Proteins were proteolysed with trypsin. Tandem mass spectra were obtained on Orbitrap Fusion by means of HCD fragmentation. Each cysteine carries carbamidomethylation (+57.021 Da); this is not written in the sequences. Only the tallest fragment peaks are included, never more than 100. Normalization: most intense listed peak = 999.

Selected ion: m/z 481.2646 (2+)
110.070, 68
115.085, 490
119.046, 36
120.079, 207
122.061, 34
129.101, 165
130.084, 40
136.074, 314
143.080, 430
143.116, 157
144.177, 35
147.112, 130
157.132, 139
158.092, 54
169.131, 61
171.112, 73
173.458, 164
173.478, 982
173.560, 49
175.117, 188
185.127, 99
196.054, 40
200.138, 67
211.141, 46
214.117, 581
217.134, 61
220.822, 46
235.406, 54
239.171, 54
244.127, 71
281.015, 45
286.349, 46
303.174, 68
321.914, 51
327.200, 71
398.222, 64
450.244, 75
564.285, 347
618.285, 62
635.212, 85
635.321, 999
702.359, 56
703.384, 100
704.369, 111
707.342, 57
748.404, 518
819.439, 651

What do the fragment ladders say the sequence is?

The 2+ precursor ion, m/z 481.2646, has neutral mass 960.515 Da.

For the y series, read from the C-terminus and start from water plus a proton (19.018):
y1 175.117: +156.099 = R
y2 303.174: +128.057 = Q
y3 450.244: +147.070 = F
y4 564.285: +114.041 = N
y5 635.321: +71.036 = A
y6 748.404: +113.083 = L/I
y7 819.439: +71.035 = A
What remains between the final y ion and the whole peptide (MH+)? 142.08 = maybe A + A

b series, N-terminal end first, starting from the mass of a proton (1.007):
b? 143.080: +142.073 = maybe A + A
b? 214.117: +71.037 = A
b? 327.200: +113.083 = L/I

What the steps support is <gap 142.073>ALANFQR; they leave the rest open. Leu and Ile weigh the same, so both are written L.

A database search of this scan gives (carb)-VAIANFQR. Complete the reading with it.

(carb)-V weighs 142.074, for the gap of 142.073.
Whole peptide: calculated 960.514 Da, measured 960.515.

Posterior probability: 0.85
Labelled peaks: 115.085 -> a1, 120.079 -> immonium F, 143.080 -> b1, 157.132 -> int AI-28, 158.092 -> y1-17, 175.117 -> y1, 185.127 -> int AI, 214.117 -> b2, 303.174 -> y2, 327.200 -> b3, 450.244 -> y3, 564.285 -> y4, 635.321 -> y5, 748.404 -> y6, 819.439 -> y7